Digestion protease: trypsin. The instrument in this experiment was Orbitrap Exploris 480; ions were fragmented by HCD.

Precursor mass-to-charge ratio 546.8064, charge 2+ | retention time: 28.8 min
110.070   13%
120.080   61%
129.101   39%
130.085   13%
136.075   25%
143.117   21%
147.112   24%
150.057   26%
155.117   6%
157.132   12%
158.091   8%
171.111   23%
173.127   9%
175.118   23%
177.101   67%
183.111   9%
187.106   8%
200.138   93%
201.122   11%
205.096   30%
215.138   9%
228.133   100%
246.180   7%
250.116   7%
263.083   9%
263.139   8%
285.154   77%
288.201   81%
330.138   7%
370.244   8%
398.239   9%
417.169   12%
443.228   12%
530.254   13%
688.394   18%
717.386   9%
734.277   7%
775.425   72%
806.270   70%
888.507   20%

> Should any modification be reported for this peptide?
No reportable modification.

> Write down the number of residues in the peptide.
Residue count: 10.

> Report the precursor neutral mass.
1091.598 Da. Working: subtract the proton mass 1.00728 from the m/z, then multiply by 2.

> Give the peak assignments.
147.112 (y1 +K) | 246.180 (y2 +V) | 688.394 (y6) | 775.425 (y7 +S) | 888.507 (y8 +I) | 205.096 (b2 +GF) | 129.101 (y1-H2O) | 130.085 (y1-NH3) | 177.101 (a2) | 330.138 (int(SNQ)) | 417.169 (int(SSNQ)) | 120.080 (imm(F))

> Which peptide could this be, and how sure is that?
GFISSNQLVK, 0.99